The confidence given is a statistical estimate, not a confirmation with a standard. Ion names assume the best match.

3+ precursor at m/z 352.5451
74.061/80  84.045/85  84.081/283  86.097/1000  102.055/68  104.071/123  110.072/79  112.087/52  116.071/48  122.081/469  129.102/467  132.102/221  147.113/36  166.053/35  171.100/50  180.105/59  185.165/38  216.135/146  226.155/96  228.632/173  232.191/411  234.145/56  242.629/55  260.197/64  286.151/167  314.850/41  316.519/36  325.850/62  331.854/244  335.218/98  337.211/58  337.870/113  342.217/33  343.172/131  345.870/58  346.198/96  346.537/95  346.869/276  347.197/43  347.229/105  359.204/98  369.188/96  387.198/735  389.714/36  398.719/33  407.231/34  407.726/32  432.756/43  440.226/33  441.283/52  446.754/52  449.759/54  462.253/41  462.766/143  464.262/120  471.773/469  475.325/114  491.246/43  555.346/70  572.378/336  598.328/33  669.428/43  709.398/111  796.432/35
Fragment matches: 132.102: y1 +L, 260.197: y2 +K, 347.229: y3 +S, 475.325: y4 +K, 572.378: y5 +P, 669.428: y6 +P, 335.218: y6²⁺, 286.151: b2 +RE, 387.198: b3 +T, 242.629: b4²⁺ +P, 709.398: b6 +PK, 796.432: b7 +S, 398.719: b7²⁺, 462.766: b8²⁺ +K, 555.346: y5-NH3, 369.188: b3-H2O, 346.198: b6-H2O²⁺, 389.714: b7-H2O²⁺, 359.204: a3, 346.869: p-NH3³⁺, 216.135: internal-KS, 226.155: internal-PK, 441.283: internal-PKSK, 74.061: imm. T, 84.045: imm. E-H2O, 84.081: imm. K-NH3, 86.097: imm. L/I, 102.055: imm. E, 112.087: imm. R-NH3
Candidate sequences:
  RETPPKSKL 0.99
Modifications: none | Elemental formula: C46H82N14O14 | Precursor mass error: -0.0 ppm | Matched intensity: 55% | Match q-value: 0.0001 | From protein: Heterochromatin protein 1-binding protein 3 (HP1BP3, Q5SSJ5) | Position in protein: 49-57

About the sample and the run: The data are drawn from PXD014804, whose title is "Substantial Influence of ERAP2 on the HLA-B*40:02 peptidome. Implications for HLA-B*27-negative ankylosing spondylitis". organism=Homo sapiens. Sample conditions: strain: HMy2.C1R transfected with HLA-B*40:02; material: B lymphoblastoid cells; extract: HLA class I-bound peptides (W6/32 immunoaffinity, acid elution). The peptides went into the measurement without being digested by a protease. MS2 spectra: HCD, acquired on Q Exactive.